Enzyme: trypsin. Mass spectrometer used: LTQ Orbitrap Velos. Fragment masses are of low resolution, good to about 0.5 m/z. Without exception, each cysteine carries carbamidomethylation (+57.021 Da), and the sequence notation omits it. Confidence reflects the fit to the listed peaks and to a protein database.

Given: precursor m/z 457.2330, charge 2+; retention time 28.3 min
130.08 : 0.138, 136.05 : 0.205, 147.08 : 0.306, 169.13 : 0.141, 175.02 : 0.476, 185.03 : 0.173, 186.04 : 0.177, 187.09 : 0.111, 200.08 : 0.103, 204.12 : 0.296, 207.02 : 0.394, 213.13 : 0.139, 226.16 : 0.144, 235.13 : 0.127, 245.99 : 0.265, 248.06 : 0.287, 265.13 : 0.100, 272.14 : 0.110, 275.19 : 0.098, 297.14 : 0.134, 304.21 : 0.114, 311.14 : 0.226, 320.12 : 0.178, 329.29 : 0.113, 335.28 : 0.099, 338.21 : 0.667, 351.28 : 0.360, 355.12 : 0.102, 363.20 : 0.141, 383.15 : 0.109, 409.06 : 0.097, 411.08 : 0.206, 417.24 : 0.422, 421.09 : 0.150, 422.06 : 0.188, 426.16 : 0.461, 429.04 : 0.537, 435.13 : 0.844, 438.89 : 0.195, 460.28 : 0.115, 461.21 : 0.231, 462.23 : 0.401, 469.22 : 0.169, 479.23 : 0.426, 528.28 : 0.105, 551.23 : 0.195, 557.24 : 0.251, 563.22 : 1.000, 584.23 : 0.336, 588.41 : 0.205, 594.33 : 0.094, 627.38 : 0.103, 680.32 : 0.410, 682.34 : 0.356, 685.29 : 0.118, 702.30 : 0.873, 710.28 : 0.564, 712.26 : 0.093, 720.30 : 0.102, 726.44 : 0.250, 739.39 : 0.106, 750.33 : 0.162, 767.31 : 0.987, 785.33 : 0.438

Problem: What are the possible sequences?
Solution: RYDQFGK
Posterior probability: 0.99
Could also be: none

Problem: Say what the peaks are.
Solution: 130.08 -> y1-NH3, 136.05 -> Y immonium, 147.08 -> y1, 186.04 -> y2-H2O, 204.12 -> y2, 320.12 -> b2, 351.28 -> y3, 417.24 -> b3-H2O, 435.13 -> b3, 479.23 -> y4, 563.22 -> b4, 594.33 -> y5, 710.28 -> b5, 750.33 -> b6-NH3, 767.31 -> b6

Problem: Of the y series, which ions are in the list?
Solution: y1, y2, y3, y4 and y5.

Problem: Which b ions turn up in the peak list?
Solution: b2, b3, b4, b5 and b6.

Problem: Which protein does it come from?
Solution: DnaJ domain family protein (CGC20_32150, A0A3S7X139), residues 65 to 71; number of other genes with the same peptide: 1.